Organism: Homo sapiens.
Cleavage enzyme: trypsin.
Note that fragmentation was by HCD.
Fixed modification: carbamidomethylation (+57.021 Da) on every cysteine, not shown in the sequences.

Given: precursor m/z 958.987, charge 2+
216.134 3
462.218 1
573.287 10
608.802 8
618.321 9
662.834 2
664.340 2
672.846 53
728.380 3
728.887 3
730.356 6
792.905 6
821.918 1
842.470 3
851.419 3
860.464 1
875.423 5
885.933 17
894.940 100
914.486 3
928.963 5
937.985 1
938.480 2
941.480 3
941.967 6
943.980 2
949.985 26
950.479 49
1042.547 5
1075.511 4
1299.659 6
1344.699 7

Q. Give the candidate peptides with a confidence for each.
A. SKIEDIRAEQEREGEK, probability 0.98

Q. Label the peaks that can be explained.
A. {"y4": 462.218, "y5": 618.321, "y7": 875.423, "y9": 1075.511, "y11": 1344.699, "y11²⁺": 672.846, "y12²⁺": 730.356, "y14²⁺": 851.419, "b2": 216.134, "b5": 573.287, "b7": 842.470, "b9": 1042.547, "b11": 1299.659, "b12²⁺": 728.380, "b13²⁺": 792.905, "b15²⁺": 885.933, "y11-NH3²⁺": 664.340, "precursor-H2O²⁺": 949.985, "precursor-NH3²⁺": 950.479, "b12²⁺ M+1": 728.887}

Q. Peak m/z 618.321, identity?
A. At m/z 618.321 the ion is y5, which denotes the last 5 residues (REGEK), charge 1+.

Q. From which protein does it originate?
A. Interferon-induced GTP-binding protein Mx1 (MX1, P20591), residues 504 to 519.

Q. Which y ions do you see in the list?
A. y4, y5, y7, y9, y11, y12 and y14.